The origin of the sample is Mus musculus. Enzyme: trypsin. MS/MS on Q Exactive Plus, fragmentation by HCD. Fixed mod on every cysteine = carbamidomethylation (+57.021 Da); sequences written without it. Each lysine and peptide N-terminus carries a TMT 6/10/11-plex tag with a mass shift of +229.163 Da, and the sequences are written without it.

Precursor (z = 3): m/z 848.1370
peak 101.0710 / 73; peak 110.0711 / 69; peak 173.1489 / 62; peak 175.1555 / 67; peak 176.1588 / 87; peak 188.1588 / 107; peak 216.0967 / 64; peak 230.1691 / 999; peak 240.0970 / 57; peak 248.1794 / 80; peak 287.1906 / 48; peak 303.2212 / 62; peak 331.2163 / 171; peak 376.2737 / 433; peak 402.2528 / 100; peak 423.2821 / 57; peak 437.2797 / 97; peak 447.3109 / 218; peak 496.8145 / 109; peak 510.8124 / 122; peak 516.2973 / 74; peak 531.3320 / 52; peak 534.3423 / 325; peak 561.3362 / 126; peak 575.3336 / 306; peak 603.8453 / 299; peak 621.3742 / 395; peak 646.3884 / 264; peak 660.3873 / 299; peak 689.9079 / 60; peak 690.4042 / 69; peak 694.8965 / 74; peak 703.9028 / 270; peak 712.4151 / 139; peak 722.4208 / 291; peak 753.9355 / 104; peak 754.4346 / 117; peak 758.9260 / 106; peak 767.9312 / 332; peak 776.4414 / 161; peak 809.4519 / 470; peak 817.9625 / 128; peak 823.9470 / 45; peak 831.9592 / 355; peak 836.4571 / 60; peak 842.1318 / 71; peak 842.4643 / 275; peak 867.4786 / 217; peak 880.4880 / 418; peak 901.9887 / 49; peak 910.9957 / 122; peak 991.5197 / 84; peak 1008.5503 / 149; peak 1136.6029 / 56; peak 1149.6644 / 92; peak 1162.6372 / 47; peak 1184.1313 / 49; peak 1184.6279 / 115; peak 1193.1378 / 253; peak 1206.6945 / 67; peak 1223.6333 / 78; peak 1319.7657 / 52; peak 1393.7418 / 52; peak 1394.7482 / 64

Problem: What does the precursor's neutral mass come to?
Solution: Evaluating 3 × (m/z − 1.00728) gives 2541.389 Da.

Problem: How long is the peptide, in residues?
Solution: Its length is 18 residues.

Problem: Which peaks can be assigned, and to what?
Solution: 101.0710 = Imm-Q, 216.0967 = internal-SQ, 230.1691 = whole tag, 303.2212 = a_1, 331.2163 = b_1, 376.2737 = y_1, 402.2528 = b_2, 437.2797 = b_4(2+), 447.3109 = y_2, 510.8124 = b_5(2+), 516.2973 = b_3, 534.3423 = y_3, 575.3336 = b_6(2+), 603.8453 = b_7(2+), 621.3742 = y_4, 660.3873 = b_8(2+), 694.8965 = b_9-18(2+), 703.9028 = b_9(2+), 722.4208 = y_5, 758.9260 = b_10-18(2+), 767.9312 = b_10(2+), 809.4519 = y_6, 831.9592 = b_11(2+), 842.1318 = prec-18(3+), 842.4643 = prec-17(3+), 867.4786 = b_12(2+), 880.4880 = y_7, 901.9887 = b_13-18(2+), 910.9957 = b_13(2+), 991.5197 = y_8-17, 1008.5503 = y_8, 1136.6029 = y_9, 1149.6644 = b_6, 1223.6333 = y_10, 1319.7657 = b_8, 1393.7418 = y_12, 1394.7482 = y_12 isotope

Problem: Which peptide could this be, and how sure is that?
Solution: {"TANKFEGLSQQASTSSAK": 0.99}